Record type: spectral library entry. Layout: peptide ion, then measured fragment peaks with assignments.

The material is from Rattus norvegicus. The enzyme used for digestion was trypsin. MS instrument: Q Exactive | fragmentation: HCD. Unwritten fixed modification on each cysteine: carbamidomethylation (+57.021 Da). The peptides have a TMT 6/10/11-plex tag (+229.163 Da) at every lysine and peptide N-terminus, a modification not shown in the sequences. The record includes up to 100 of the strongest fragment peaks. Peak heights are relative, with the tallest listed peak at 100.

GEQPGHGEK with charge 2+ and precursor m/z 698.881
* 110.071[10] = imm(H)
* 137.621[1]
* 137.732[2]
* 137.737[1]
* 137.955[2]
* 138.066[2]
* 155.126[7]
* 156.123[6]
* 157.132[2]
* 158.130[2]
* 158.136[2]
* 159.133[2]
* 173.149[7]
* 175.156[2]
* 176.160[5]
* 186.153[6]
* 188.160[3]
* 229.167[1]
* 230.170[77] = cleaved tag
* 259.197[5] = a(1)
* 287.191[15] = b(1)
* 292.141[2] = internal PGH
* 330.269[2]
* 349.161[1] = internal PGHG
* 350.203[8] = y(4)^2
* 361.194[2]
* 376.275[33] = y(1)
* 378.714[2] = y(5)^2
* 388.239[23] = a(2)
* 401.135[1]
* 401.371[2]
* 401.406[2]
* 401.432[2]
* 403.173[2]
* 404.217[2]
* 405.214[1]
* 416.234[60] = b(2)
* 421.413[1]
* 427.240[9] = y(6)^2
* 433.261[13]
* 460.193[2]
* 478.205[5] = internal PGHGE
* 482.264[4] = y(7)-H2O^2
* 482.759[5] = y(7)-NH3^2
* 491.266[1] = y(7)^2
* 496.214[4]
* 505.318[11] = y(2)
* 511.247[1] = b(8)^2
* 516.298[35] = a(3)
* 520.256[1]
* 544.292[86] = b(3)
* 544.337[1]
* 562.339[53] = y(3)
* 619.821[3]
* 620.317[5]
* 624.309[2]
* 641.346[7] = b(4)
* 650.833[1]
* 658.370[4]
* 666.878[13]
* 670.369[2]
* 680.356[2] = b(5)-H2O
* 689.877[18] = precursor-H2O^2
* 695.346[2]
* 696.346[7]
* 721.384[1]
* 756.419[14] = y(5)
* 791.437[2]
* 807.432[17] = a(6)
* 808.380[1]
* 809.394[2]
* 810.386[1]
* 835.419[21] = b(6)
* 853.472[100] = y(6)
* 853.559[1]
* 864.451[1] = a(7)
* 883.494[1]
* 892.444[7] = b(7)
* 892.520[1]
* 945.658[1]
* 963.517[4] = y(7)-H2O
* 964.504[13] = y(7)-NH3
* 981.531[2] = y(7)
* 993.494[5] = a(8)
* 1021.489[15] = b(8)
* 1039.498[12]
* 1086.518[1]
* 1092.563[1] = y(8)-H2O
* 1110.575[1] = y(8)
* 1167.593[16]
* 1167.776[1]
* 1220.616[1]
* 1221.615[7]
* 1222.611[8]
* 1224.620[14]
* 1228.105[1]
* 1238.631[21]
* 1239.632[39]
* 1241.641[54]
* 1242.639[64]
Confidence: confident, 99%

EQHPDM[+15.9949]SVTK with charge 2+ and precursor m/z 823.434
* 110.071[2] = imm(H)
* 125.213[2]
* 152.890[1]
* 159.132[2]
* 159.233[1]
* 160.651[1]
* 169.359[1]
* 173.149[2]
* 176.160[1]
* 220.119[1]
* 230.170[23] = cleaved tag
* 232.140[9]
* 249.098[3]
* 292.937[1]
* 331.217[7] = a(1)
* 359.213[22] = b(1)
* 376.275[14] = y(1)
* 400.375[1]
* 400.405[2]
* 400.430[2]
* 400.594[2]
* 400.621[2]
* 400.644[7]
* 400.674[7]
* 400.699[5]
* 400.738[5]
* 400.928[2]
* 400.954[2]
* 432.375[1]
* 454.371[1]
* 459.276[5] = a(2)
* 460.295[3] = y(2)-NH3
* 477.323[16] = y(2)
* 487.271[36] = b(2)
* 539.296[2]
* 567.804[2]
* 576.390[3] = y(3)
* 589.241[1]
* 596.334[24] = a(3)
* 624.329[33] = b(3)
* 630.283[18]
* 663.422[5] = y(4)
* 671.388[2]
* 715.357[11]
* 715.690[6]
* 721.384[2] = b(4)
* 722.404[1]
* 729.746[1]
* 746.460[16] = y(5)-CH4SO
* 757.893[14]
* 782.428[6]
* 782.916[2]
* 790.489[2]
* 791.435[100] = precursor-CH4SO^2
* 803.427[2]
* 808.411[6] = a(5)
* 815.919[7]
* 836.410[11] = b(5)
* 958.449[2]
* 958.539[48] = y(7)-CH4SO
* 985.442[2]
* 994.466[5]
* 1022.530[8] = y(7)
* 1095.598[3] = y(8)-CH4SO
* 1182.840[2]
* 1357.654[3]
* 1423.719[6]
* 1424.732[11]
* 1427.731[9]
* 1488.722[2]
Confidence: confident, 99%

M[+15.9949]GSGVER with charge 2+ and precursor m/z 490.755
* 102.055[2] = imm(E)
* 112.087[1] = imm(R-NH3)
* 116.071[2]
* 158.092[4] = y(1)-NH3
* 175.119[18] = y(1)
* 202.180[1]
* 203.183[1]
* 230.170[5] = cleaved tag
* 269.124[2]
* 286.183[1]
* 287.134[2] = y(2)-NH3
* 436.741[1]
* 445.244[7]
* 449.750[3]
* 458.755[100] = precursor-CH4SO^2
* 460.251[2] = y(4)
* 483.243[2]
* 514.282[6] = b(4)-CH4SO
* 555.252[1]
* 578.279[2] = b(4)
* 585.355[4]
* 604.304[8] = y(6)
* 613.350[7] = b(5)-CH4SO
* 659.309[1]
* 677.347[1] = b(5)
* 687.340[3]
* 714.397[2]
* 742.394[7] = b(6)-CH4SO
* 758.377[3]
* 759.375[5]
* 761.387[7]
* 762.385[8]
Confidence: confident, 99%